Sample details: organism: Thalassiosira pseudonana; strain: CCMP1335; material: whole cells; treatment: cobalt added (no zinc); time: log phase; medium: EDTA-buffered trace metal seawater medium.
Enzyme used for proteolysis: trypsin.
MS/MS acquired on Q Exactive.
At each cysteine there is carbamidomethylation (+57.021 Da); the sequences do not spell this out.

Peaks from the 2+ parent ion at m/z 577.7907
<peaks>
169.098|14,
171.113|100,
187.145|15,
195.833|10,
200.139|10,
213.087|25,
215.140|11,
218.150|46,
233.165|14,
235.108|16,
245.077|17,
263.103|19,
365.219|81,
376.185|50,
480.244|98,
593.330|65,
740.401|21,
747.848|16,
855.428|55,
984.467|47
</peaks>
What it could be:
  GLEDFIDFAK, probability 99%
PTMs: none
Calculated monoisotopic mass: 1153.5655 Da
Mass error: +1.1 ppm
Backbone bonds with an ion: 7 of 9
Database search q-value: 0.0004
Protein match: Chitooligosaccharide deacetylase (CDA1, B8C978)
Position in protein: 270-279
Neutral mass: 1153.567 Da
Order taken from the database: G1-L2, A9-K10
Matched peaks: {"b_2": 171.113, "y_2-H2O": 200.139, "y_2": 218.150, "internal DF-CO": 235.108, "internal ED": 245.077, "internal DF": 263.103, "y_3": 365.219, "internal DFI": 376.185, "y_4": 480.244, "y_5": 593.330, "y_6": 740.401, "y_7": 855.428, "y_8": 984.467}